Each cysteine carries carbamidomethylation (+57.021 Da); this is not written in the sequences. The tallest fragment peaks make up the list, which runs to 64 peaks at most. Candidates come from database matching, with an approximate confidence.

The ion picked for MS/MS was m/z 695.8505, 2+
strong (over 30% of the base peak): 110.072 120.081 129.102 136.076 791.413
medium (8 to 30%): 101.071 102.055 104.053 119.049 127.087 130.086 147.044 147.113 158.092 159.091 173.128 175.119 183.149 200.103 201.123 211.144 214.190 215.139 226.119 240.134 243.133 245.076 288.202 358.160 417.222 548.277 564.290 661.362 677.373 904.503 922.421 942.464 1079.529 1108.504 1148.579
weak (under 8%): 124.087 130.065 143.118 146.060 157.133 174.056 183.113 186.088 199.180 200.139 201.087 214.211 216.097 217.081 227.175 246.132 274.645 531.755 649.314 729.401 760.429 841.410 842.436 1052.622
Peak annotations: 175.119 [y1], 417.222 [y3], 564.290 [y4], 677.373 [y5], 791.413 [y6], 904.503 [y7], 1148.579 [y9], 243.133 [b2], 358.160 [b3], 158.092 [y1-NH3], 215.139 [a2], 101.071 [Imm-Q], 102.055 [Imm-E], 120.081 [Imm-F]
Best hit: LEDEINLFNQR
ID confidence: near certain, 99%
Mods: none | Molecular formula: C60H95N17O21 | Theoretical neutral mass: 1389.6888 Da | Mass error: -1.7 ppm | Bonds covered: 8 of 10 | Source protein: Septin (DPMN_159526, A0A9D4IMX2) | Position in protein: 407-417 | Species: Dreissena polymorpha | Order not shown by the fragments: L1-E2, N9-Q10

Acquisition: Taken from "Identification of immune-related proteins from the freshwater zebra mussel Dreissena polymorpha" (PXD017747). The analysed material came from Dreissena polymorpha. Proteins were digested with trypsin. Source instrument: Q Exactive HF.